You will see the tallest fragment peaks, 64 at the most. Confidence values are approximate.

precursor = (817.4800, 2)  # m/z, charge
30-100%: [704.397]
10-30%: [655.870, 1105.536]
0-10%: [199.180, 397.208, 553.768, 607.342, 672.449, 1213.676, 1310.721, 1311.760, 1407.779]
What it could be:
* IIPPPSIEDTIGILR (prob. 0.90)
Theoretical neutral mass: 1632.9451 Da | Mass error: +0.2 ppm | Matched intensity: 91% | Bonds covered: 4 of 14 | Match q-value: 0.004 | Source protein: Chaperone protein ClpB (clpB, A0A0D8FVV8) | Protein's organism: Ferrimicrobium acidiphilum | Precursor neutral mass: 1632.945 Da | Termini: one end was not made by the enzyme
Labelled peaks:
mz,ion
672.449,y6
1213.676,y11
607.342,y11²⁺
1310.721,y12
655.870,y12²⁺
1407.779,y13
704.397,y13²⁺
199.180,a2

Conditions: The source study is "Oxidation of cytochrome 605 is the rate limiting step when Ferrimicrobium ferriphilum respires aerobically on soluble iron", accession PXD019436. Organism of origin: Ferrimicrobium acidiphilum DSM 19497. Recorded for this sample: strain: DSM 19497; material: cells. The sample was digested using trypsin. Fragmentation: HCD; instrument: Orbitrap Fusion.